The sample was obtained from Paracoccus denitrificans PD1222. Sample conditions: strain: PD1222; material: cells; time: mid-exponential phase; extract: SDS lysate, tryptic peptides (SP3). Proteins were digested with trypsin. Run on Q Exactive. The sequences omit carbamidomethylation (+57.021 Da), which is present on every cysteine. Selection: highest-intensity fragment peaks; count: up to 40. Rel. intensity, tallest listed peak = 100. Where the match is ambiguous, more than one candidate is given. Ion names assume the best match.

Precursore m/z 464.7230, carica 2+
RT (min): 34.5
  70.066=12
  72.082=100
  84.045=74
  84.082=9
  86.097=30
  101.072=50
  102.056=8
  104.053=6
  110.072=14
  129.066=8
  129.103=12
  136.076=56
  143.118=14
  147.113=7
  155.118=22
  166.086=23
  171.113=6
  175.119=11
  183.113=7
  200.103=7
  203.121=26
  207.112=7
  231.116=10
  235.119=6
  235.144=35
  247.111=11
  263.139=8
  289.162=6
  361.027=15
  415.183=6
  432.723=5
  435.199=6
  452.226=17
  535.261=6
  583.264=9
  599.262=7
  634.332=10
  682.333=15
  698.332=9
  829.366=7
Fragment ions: 175.119 = y1+, 289.162 = y3+, 452.226 = y4+, 583.264 = y5+, 682.333 = y6+, 829.366 = y7+, 415.183 = y7++, 247.111 = b2+, 435.199 = y4-NH3+, 183.113 = b2-CH4SO+, 432.723 = precursor-CH4SO++, 72.082 = V immonium, 104.053 = M immonium, 136.076 = Y immonium
ID: VM[+15.9949]VMYGGR - 75%; alternatively VMVM[+15.9949]YGGR - 25%
Localization is not certain.
From protein: Oligopeptide/dipeptide ABC transporter, ATPase subunit (Pden_1325, A1B1N6)
Protein's organism: Paracoccus denitrificans
Neutral mass: 927.431 Da